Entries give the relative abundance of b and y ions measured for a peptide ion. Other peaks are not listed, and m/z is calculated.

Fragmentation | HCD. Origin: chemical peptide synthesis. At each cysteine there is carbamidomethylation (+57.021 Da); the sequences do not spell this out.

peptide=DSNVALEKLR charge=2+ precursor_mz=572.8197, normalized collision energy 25
175.119 8 y1
203.066 5 b2
288.203 9 y2
317.109 33 b3
365.235 5 y6++
414.769 8 y7++
416.178 27 b4
416.298 11 y3
471.790 26 y8++
487.215 12 b5
515.306 35 y9++
545.341 22 y4
600.299 5 b6
658.425 38 y5
729.462 100 y6
828.530 16 y7
942.573 5 y8
970.520 3 b9

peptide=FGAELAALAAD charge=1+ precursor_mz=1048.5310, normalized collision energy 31
205.082 3 y2
205.097 9 b2
276.134 27 b3
405.177 46 b4
518.261 34 b5
589.298 68 b6
660.335 100 b7
773.419 35 b8
844.456 16 b9
915.493 3 b10

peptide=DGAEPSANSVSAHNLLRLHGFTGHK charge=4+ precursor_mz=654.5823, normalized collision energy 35
147.113 31 y1
173.056 100 b2
244.093 74 b3
284.172 6 y2
341.193 7 y3
373.135 14 b4
442.241 7 y4
563.310 4 y15+++
596.332 4 y16+++
625.343 6 y17+++
646.331 15 y6
663.357 7 y18+++
687.036 9 y19+++
696.897 11 y12++
716.047 8 y20+++
748.398 33 y21+++
765.426 16 y13++
783.390 4 y7
800.945 9 y14++
844.461 58 y15++
860.424 9 b17++
893.995 20 y16++
896.474 6 y8
937.511 28 y17++
994.532 19 y18++
1030.051 15 y19++
1073.567 24 y20++

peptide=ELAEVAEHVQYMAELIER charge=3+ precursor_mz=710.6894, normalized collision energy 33
175.119 36 y1
243.134 55 b2
304.162 15 y2
314.171 18 b3
417.246 21 y3
443.214 8 b4
530.330 45 y4
542.282 3 b5
613.319 3 b6
635.309 2 b11++
659.372 41 y5
694.853 63 y11++
730.409 82 y6
736.348 18 b13++
759.375 20 y12++
794.893 67 y13++
844.427 73 y14++
861.450 57 y7
908.949 38 y15++
944.467 100 y16++
1024.513 64 y8
1106.548 7 b10
1152.572 90 y9
1251.640 55 y10
1269.611 4 b11
1388.699 13 y11
1517.742 4 y12
1588.779 3 y13

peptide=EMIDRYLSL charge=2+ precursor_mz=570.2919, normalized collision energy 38
132.102 65 y1
219.134 70 y2
261.090 16 b2
645.302 24 b5
651.382 27 y5
766.409 82 y6
808.366 15 b6
879.493 100 y7
921.450 9 b7
1010.534 11 y8

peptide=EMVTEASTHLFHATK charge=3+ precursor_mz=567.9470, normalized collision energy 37
147.113 100 y1
248.160 81 y2
261.090 72 b2
319.198 59 y3
427.238 49 y7++
456.257 72 y4
477.761 17 y8++
521.277 48 y9++
556.796 62 y10++
603.325 83 y5
621.317 43 y11++
671.841 85 y12++
716.409 91 y6
721.375 29 y13++
853.468 55 y7
954.516 39 y8
1041.548 54 y9
1112.585 55 y10
1241.627 13 y11

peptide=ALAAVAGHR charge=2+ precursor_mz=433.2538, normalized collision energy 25
185.128 48 b2
256.166 39 b3
305.675 30 y6++
327.203 39 b4
341.193 55 y7++
369.199 33 y3
440.236 72 y4
539.305 48 y5
610.342 57 y6
681.379 100 y7

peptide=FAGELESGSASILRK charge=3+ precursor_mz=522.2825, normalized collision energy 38
147.113 15 y1
219.113 40 b2
265.195 2 y4++
276.134 13 b3
303.214 12 y2
308.711 5 y5++
344.229 3 y6++
387.745 5 y7++
405.177 9 b4
416.298 29 y3
459.772 12 y9++
518.261 2 b5
524.293 8 y10++
529.382 19 y4
580.835 6 y11++
616.414 50 y5
673.867 3 y13++
687.451 37 y6
709.386 4 y14++
774.483 27 y7
831.505 63 y8
918.537 100 y9
1047.579 45 y10
1160.663 9 y11

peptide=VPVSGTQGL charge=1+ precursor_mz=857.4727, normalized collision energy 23
197.128 8 b2
296.197 5 b3
317.182 11 y3
383.229 23 b4
418.230 7 y4
440.250 13 b5
475.251 10 y5
541.298 43 b6
562.283 86 y6
661.352 10 y7
669.357 100 b7
726.378 37 b8
758.404 53 y8

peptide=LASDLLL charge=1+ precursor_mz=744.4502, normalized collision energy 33
185.128 26 b2
245.186 14 y2
272.160 8 b3
387.187 100 b4
500.271 70 b5
613.356 12 b6

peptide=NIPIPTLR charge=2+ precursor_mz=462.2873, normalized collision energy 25
228.134 14 b2
243.655 2 y4++
348.724 24 y6++
486.303 32 y4
599.388 2 y5
696.440 100 y6

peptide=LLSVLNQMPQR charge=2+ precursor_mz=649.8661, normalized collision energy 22
175.119 8 y1
227.175 41 b2
303.178 3 y2
314.207 20 b3
400.230 100 y3
413.276 22 b4
443.732 9 y7++
493.266 6 y8++
526.360 15 b5
531.271 46 y4
536.782 40 y9++
593.324 13 y10++
640.403 7 b6
659.329 24 y5
768.461 13 b7
773.372 77 y6
886.456 77 y7
899.502 23 b8
985.525 22 y8
1072.557 80 y9
1124.613 3 b10
1185.641 1 y10

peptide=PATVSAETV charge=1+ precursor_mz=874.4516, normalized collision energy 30
169.097 24 b2
219.134 7 y2
270.145 100 b3
369.213 49 b4
456.245 33 b5
527.282 25 b6
656.325 38 b7
757.373 26 b8